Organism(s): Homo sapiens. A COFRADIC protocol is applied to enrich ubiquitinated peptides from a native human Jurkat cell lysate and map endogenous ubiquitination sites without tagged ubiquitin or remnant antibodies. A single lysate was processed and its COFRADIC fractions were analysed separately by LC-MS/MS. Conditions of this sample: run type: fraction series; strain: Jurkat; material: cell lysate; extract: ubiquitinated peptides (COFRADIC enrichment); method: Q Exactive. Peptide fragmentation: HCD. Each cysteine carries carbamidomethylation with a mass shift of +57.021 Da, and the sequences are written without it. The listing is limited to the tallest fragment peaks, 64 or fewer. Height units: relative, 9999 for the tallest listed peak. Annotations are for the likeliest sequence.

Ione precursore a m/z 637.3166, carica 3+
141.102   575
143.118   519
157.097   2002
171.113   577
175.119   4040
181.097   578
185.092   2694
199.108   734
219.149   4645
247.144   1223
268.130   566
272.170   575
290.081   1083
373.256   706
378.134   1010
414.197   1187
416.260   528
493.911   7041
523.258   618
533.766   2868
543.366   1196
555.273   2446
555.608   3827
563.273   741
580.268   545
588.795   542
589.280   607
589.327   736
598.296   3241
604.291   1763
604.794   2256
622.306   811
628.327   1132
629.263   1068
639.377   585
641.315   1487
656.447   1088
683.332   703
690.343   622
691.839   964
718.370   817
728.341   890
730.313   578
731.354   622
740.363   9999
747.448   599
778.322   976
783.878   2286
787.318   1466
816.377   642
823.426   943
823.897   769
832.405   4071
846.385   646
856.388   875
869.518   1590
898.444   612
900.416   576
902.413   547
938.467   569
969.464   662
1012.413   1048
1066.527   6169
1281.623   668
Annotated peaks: int PS-CO (157.097), int PT-CO (171.113), y_1 (175.119), int PT-H2O (181.097), int PS (185.092), int PT (199.108), a_2 (219.149), b_2 (247.144), int PTSQ (414.197), y_10++ (533.766), y_16+++ (555.273), y_16+++ isotope (555.608), y_11-H2O++ (588.795), y_11-NH3++ (589.280), y_5 (589.327), y_12++ (641.315), y_13++ (691.839), y_6 (718.370), y_14-H2O++ (731.354), y_14++ (740.363), y_15++ (783.878), y_16-NH3++ (823.897), y_16++ (832.405), y_9 (969.464), y_10 (1066.527), y_12 (1281.623)
Match: FVPSPTSQPGGHESLVDR (firm)
PTMs: none
Calculated mass: 1908.9330 Da
Mass error: -2.6 ppm
Explained intensity: 58%
Cleavages seen: 10 of 17
Precursor neutral mass: 1908.928 Da